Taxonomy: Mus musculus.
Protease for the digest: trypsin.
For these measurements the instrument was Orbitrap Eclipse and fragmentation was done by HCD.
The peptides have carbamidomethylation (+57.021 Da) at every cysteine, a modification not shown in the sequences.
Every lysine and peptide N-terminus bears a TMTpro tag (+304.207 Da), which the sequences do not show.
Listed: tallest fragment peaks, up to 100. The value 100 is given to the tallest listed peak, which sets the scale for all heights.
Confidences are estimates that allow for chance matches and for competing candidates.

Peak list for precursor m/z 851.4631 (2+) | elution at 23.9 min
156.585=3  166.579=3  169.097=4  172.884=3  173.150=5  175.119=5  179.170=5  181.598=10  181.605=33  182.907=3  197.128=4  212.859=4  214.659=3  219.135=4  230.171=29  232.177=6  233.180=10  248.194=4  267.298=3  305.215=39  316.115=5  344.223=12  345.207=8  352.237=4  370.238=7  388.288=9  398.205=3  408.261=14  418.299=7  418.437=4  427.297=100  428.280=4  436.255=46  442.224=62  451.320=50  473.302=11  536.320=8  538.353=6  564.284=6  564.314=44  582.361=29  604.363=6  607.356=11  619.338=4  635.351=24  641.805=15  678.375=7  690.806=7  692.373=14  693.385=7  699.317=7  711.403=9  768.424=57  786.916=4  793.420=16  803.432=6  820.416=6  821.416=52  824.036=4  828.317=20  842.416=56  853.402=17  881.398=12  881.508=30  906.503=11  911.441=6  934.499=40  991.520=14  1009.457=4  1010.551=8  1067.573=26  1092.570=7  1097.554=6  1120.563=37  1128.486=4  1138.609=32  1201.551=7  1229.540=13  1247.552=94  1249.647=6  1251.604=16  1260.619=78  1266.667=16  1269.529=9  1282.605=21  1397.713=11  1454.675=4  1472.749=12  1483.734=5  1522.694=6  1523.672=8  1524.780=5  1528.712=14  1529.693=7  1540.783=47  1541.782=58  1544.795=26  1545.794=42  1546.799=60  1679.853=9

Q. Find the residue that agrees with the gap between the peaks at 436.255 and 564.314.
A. Measured gap 128.059 versus residue mass 128.059: a match to glutamine (Q).

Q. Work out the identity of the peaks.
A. intact tag (305.22), a1+ (408.26), b1+ (436.26), y1+ (451.32), a2+ (536.32), b2+ (564.31), y2+ (582.36), a3+ (607.36), b3+ (635.35), b4+ (692.37), y3+ (711.40), y4+ (768.42), a5+ (793.42), b5+ (821.42), y5+ (881.51), a6+ (906.50), b6+ (934.50), b7+ (991.52), y6+ (1010.55), y7+ (1067.57), a8+ (1092.57), b8+ (1120.56), y8+ (1138.61), y9-NH3+ (1249.65), b9+ (1251.60), y9+ (1266.67)

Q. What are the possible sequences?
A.
  MQAGEIGEMK (confident, 99%)

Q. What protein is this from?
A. Y-box-binding protein 3 (Ybx3, Q9JKB3), residues 251 to 260.

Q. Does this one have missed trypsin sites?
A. None.

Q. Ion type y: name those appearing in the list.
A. y1, y2, y3, y4, y5, y6, y7, y8 and y9.

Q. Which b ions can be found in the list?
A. b1, b2, b3, b4, b5, b6, b7, b8 and b9.